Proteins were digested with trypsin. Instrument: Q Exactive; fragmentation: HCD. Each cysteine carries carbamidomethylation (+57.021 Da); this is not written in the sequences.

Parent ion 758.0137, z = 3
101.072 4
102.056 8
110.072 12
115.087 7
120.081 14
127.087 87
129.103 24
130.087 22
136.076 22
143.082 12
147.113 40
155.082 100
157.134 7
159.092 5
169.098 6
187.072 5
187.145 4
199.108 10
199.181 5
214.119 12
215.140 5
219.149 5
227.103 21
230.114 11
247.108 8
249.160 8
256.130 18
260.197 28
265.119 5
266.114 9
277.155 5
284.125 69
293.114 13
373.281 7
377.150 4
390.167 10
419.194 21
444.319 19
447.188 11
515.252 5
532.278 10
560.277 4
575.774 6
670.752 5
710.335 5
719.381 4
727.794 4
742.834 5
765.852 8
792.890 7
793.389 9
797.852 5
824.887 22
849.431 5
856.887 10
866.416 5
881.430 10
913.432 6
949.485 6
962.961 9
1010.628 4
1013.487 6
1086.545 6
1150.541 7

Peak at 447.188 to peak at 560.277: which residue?
The residue matching the gap of 113.089 is leucine or isoleucine (L/I), residue mass 113.084.

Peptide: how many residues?
It has 18 residues.

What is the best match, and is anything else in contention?
1) GPEYLTQM(+15.99)WHFM(+15.99)CDALIK [99%]

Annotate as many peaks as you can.
147.11 y1+ | 260.20 y2+ | 373.28 y3+ | 187.15 y3++ | 444.32 y4+ | 719.38 y6+ | 866.42 y7+ | 1013.49 y8+ | 1150.54 y9+ | 575.77 y9++ | 856.89 y13++ | 913.43 y14++ | 155.08 b2+ | 284.13 b3+ | 447.19 b4+ | 560.28 b5+ | 129.10 y1-H2O+ | 130.09 y1-NH3+ | 949.49 y8-CH4SO+ | 1086.55 y9-CH4SO+ | 797.85 y12-NH3++ | 824.89 y13-CH4SO++ | 881.43 y14-CH4SO++ | 266.11 b3-H2O+ | 127.09 a2+ | 256.13 a3+ | 419.19 a4+ | 532.28 a5+ | 187.07 int DA | 199.11 int PE-CO | 215.14 int LT | 227.10 int PE | 230.11 int TQ | 249.16 int YL-CO | 265.12 int EY-CO | 277.16 int YL | 293.11 int EY | 377.15 int TQM(+15.99) | 390.17 int PEY | 101.07 Q immonium | 102.06 E immonium | 110.07 H immonium | 120.08 F immonium | 136.08 Y immonium | 159.09 W immonium

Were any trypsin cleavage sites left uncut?
No missed cleavages.

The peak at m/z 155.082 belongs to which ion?
mz=155.082; ion=b2+; description=the first 2 residues (GP), charge 1+